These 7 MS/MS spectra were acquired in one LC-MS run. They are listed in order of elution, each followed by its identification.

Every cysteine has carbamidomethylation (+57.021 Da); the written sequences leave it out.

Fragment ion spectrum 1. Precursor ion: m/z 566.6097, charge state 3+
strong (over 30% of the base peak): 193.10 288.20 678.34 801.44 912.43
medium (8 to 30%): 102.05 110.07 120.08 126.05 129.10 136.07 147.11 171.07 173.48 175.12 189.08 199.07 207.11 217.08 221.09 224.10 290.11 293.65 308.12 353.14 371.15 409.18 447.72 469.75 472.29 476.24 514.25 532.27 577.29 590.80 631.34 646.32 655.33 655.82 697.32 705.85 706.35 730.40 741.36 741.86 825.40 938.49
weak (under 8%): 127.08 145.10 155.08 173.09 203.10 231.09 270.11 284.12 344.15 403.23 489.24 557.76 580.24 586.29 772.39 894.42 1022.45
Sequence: ESATENQHAVVEDLR
Conf.: 99%
Explained intensity: 50%; Bond coverage: 12 of 14; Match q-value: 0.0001; Stretches of unproven order: E1-S2, N6-Q7
Fragment annotation: {"288.20": "y2", "801.44": "y7", "631.34": "y5", "730.40": "y6", "706.35": "y12++ isotope", "175.12": "y1", "938.49": "y8", "590.80": "y10++", "110.07": "Imm-H", "705.85": "y12++", "199.07": "b2-H2O", "646.32": "y11-H2O++", "655.82": "y11++ isotope", "371.15": "b4-H2O", "469.75": "y8++", "655.33": "y11++", "532.27": "y4", "741.86": "y13++ isotope", "102.05": "a1", "514.25": "y4-H2O", "189.08": "a2", "741.36": "y13++", "217.08": "b2", "155.08": "internal AT-H2O", "145.10": "internal AT-CO", "231.09": "internal TE", "270.11": "b3-H2O", "403.23": "y3", "344.15": "internal VED", "203.10": "internal TE-CO", "173.09": "internal AT"}
Probable co-eluting peptide: GYSFTTTAER/2 at m/z 566.77, with b2 221.09, b3 308.12, y4 476.24, y5 577.29, y6 678.34, y7 825.40, y8 912.43

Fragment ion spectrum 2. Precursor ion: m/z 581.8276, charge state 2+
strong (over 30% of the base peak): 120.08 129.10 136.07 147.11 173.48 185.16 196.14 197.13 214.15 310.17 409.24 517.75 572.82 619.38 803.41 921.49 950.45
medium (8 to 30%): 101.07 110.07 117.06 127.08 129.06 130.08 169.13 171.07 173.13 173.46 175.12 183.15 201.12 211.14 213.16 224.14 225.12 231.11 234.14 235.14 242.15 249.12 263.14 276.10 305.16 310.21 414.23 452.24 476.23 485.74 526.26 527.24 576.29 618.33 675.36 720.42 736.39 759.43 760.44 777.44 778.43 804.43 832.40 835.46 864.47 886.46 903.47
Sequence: QIGSGTPIVYK
Conf.: 99%
Explained intensity: 55%; Bond coverage: 8 of 10; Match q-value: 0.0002; Stretches of unproven order: Q1-I2, P7-I8
Fragment annotation: {"214.15": "a2", "921.49": "y9", "572.82": "p-H2O++", "619.38": "y5", "310.17": "y2", "129.10": "y1-H2O", "185.16": "internal IV-CO", "147.11": "y1", "136.07": "Imm-Y", "409.24": "y3", "242.15": "b2", "736.39": "b8-H2O", "213.16": "internal IV", "835.46": "b9-H2O", "777.44": "y7", "224.14": "b2-H2O", "225.12": "b2-NH3", "130.08": "y1-NH3", "183.15": "internal PI-CO", "310.21": "internal PIV", "211.14": "internal PI", "235.14": "internal VY-CO", "526.26": "b6-H2O", "101.07": "a1", "263.14": "internal VY", "527.24": "b6-NH3", "864.47": "y8", "720.42": "y6", "759.43": "y7-H2O"}

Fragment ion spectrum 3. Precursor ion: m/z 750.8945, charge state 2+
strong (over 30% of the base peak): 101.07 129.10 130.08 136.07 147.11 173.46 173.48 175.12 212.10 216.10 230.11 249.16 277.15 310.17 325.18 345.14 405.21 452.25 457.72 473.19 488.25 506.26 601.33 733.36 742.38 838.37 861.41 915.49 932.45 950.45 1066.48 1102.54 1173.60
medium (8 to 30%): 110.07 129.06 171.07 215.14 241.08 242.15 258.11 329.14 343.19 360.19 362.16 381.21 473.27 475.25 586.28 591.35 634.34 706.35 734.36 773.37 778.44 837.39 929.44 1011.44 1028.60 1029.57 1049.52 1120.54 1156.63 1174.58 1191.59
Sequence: TNEQIHNLVAAYK
Conf.: 99%
Explained intensity: 54%; Bond coverage: 11 of 12; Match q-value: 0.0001; Stretches of unproven order: T1-N2
Fragment annotation: {"915.49": "y8", "405.21": "internal VAAY", "136.07": "Imm-Y", "129.10": "y1-H2O", "932.45": "b8-H2O", "310.17": "y2", "147.11": "y1", "216.10": "b2", "345.14": "b3", "452.25": "y4", "101.07": "Imm-Q", "1102.54": "b10-H2O", "230.11": "internal EQ-CO", "473.19": "b4", "950.45": "b8", "130.08": "y1-NH3", "742.38": "p-NH3++", "1173.60": "b11-H2O", "381.21": "y3", "1191.59": "b11", "258.11": "internal EQ", "1174.58": "b11-NH3", "1049.52": "b9", "778.44": "y7", "242.15": "internal QI", "1156.63": "y10", "110.07": "Imm-H", "1120.54": "b10", "586.28": "b5", "362.16": "b6++", "837.39": "b7", "634.34": "y11-H2O++"}

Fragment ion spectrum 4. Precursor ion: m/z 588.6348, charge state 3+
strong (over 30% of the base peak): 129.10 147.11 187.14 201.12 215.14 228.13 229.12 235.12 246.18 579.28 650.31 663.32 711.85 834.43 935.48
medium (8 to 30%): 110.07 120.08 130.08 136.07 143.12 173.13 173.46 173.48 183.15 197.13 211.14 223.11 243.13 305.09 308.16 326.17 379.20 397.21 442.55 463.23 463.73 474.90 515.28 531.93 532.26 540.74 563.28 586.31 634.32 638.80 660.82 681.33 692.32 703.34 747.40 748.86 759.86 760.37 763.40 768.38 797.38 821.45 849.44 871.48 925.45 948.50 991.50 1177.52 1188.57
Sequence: DLLPHEEADRLNDVK
Conf.: 90%
Explained intensity: 36%; Bond coverage: 6 of 14; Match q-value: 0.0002; Stretches of unproven order: D1-L2, E6-D13
Fragment annotation: {"201.12": "a2", "711.85": "y12++", "229.12": "b2", "246.18": "y2", "147.11": "y1", "129.10": "y1-H2O", "663.32": "y11++", "474.90": "y12+++", "760.37": "b13++ isotope", "130.08": "y1-NH3", "768.38": "y13++", "1188.57": "y10", "703.34": "y12-NH3++", "110.07": "Imm-H", "759.86": "b13++"}
Probable co-eluting peptide: EITALAPSTM[Oxidation]K/2 at m/z 589.31, with b2 243.13, y5 579.28, y6 650.31, y7 763.40, y8 834.43, y9 935.48

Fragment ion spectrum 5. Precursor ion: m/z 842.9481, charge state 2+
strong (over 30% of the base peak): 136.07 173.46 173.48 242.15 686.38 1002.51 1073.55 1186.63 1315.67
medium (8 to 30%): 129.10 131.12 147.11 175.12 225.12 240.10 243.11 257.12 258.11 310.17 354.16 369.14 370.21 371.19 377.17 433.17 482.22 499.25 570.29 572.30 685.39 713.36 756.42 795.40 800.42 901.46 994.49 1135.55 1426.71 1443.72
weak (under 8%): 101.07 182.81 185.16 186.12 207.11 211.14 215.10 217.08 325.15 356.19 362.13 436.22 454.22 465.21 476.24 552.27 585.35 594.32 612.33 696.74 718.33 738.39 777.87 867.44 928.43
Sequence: IQQEIATTNPLVSDR
Conf.: 99%
Explained intensity: 61%; Bond coverage: 11 of 14; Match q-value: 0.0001; Stretches of unproven order: I1-Q2, P10-L11, S13-D14
Fragment annotation: {"1073.55": "y10", "1002.51": "y9", "686.38": "y6", "1186.63": "y11", "242.15": "b2", "1315.67": "y12", "1443.72": "y13", "499.25": "b4", "377.17": "y3", "901.46": "y8", "370.21": "b3", "175.12": "y1", "572.30": "y5-NH3", "258.11": "internal QE", "225.12": "b2-NH3", "482.22": "b4-NH3", "800.42": "y7", "713.36": "y13-H2O++", "257.12": "internal QQ", "371.19": "internal QEI", "1426.71": "y13-NH3", "240.10": "internal QE-H2O", "594.32": "b5-H2O", "101.07": "Imm-Q", "476.24": "y4", "211.14": "internal PL", "612.33": "b5"}

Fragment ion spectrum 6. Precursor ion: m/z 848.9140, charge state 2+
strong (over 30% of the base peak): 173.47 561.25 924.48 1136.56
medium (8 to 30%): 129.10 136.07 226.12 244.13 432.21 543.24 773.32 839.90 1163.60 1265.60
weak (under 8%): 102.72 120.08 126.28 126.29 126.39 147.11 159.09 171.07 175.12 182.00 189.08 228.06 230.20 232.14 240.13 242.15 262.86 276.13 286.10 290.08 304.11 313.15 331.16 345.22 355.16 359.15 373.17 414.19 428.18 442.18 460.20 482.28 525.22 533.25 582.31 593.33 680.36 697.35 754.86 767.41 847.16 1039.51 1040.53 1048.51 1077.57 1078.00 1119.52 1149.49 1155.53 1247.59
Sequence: TSDKEPDPFSFTIGR
Conf.: 99%
Explained intensity: 71%; Bond coverage: 11 of 14; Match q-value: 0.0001; Stretches of unproven order: T1-S2, P8-F9, F11-T12
Fragment annotation: {"1136.56": "y10", "924.48": "y8", "561.25": "b5", "1265.60": "y11", "432.21": "b4", "543.24": "b5-H2O", "244.13": "internal DK", "839.90": "p-H2O++", "773.32": "b7", "697.35": "y12++", "304.11": "b3", "1039.51": "y9", "232.14": "y2", "414.19": "b4-H2O", "175.12": "y1", "189.08": "b2", "533.25": "a5", "373.17": "internal DKE", "754.86": "y13++", "460.20": "internal SDKE", "286.10": "b3-H2O", "345.22": "y3", "313.15": "internal SDK-H2O", "680.36": "y6", "331.16": "internal SDK", "120.08": "Imm-F", "593.33": "y5", "355.16": "internal DKE-H2O", "1247.59": "y11-H2O", "1119.52": "y10-NH3", "171.07": "b2-H2O"}

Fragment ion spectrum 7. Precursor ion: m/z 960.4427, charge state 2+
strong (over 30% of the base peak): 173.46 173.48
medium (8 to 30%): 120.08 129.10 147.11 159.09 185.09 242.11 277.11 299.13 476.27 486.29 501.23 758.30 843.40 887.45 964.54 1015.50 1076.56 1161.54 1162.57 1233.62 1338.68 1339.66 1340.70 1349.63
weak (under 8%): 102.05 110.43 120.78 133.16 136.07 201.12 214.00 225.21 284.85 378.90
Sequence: [Acetyl]-AAGGSGEDAFQTFYTEVK
Conf.: 90%
Explained intensity: 33%; Bond coverage: 9 of 17; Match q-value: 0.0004; Stretches of unproven order: A1-A2, S5-D8, T12-Y14, T15-V17
Fragment annotation: {"299.13": "b4", "1162.57": "y9", "242.11": "b3", "476.27": "y4", "1233.62": "y10", "887.45": "y7", "1015.50": "y8", "147.11": "y1", "120.08": "Imm-F", "185.09": "b2", "758.30": "b9", "129.10": "y1-H2O", "136.07": "Imm-Y", "102.05": "Imm-E"}

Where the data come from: organism=Labeo rohita. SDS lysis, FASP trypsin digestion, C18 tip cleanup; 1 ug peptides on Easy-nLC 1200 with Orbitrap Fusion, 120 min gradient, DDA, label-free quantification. Recorded for this sample: material: intestine tissue; treatment: vehicle (PBS injection); time: 48 hours post infection. Proteins were subjected to digestion with trypsin. The instrument was Orbitrap Fusion, and the fragmentation method was HCD.